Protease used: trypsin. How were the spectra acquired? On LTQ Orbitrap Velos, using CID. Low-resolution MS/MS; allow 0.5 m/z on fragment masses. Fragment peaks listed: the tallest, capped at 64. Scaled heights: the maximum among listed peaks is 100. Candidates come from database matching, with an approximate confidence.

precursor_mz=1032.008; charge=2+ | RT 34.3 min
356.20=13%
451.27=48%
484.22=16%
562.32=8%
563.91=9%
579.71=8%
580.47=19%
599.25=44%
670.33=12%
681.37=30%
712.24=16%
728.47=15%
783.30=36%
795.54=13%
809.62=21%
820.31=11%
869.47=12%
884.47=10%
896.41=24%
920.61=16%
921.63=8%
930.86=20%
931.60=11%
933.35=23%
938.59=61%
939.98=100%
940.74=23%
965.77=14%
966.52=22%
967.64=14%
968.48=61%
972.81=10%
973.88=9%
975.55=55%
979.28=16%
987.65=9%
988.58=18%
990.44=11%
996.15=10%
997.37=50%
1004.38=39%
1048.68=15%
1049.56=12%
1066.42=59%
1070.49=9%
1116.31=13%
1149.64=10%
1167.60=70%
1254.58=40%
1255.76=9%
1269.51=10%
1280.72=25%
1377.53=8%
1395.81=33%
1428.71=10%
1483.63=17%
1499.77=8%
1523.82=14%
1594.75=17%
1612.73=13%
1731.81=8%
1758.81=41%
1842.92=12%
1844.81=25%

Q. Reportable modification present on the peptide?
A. The answer is yes: acetylation on the N-terminus and an iTRAQ 8-plex tag on K15.

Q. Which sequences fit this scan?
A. [Acetyl]-AAPEEQDLTQEQTEK[iTRAQ8plex], near certain, 99%

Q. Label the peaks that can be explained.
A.
451.27  y1
562.32  y2-H2O
580.47  y2
681.37  y3
783.30  b7
809.62  y4
896.41  b8
920.61  y5-H2O
921.63  y5-H2O iso1
938.59  y5
939.98  y13 2+
975.55  y14 2+
997.37  b9
1066.42  y6
1149.64  y7-H2O
1167.60  y7
1254.58  b11
1255.76  b11 iso1
1280.72  y8
1395.81  y9
1483.63  b13
1523.82  y10
1594.75  b14-H2O
1612.73  b14

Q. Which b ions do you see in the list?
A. b7, b8, b9, b11, b13 and b14.

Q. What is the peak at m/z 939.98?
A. m/z 939.98 corresponds to y13 2+, i.e. the last 13 residues (PEEQDLTQEQTEK), charge 2+.

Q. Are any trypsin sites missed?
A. None were missed.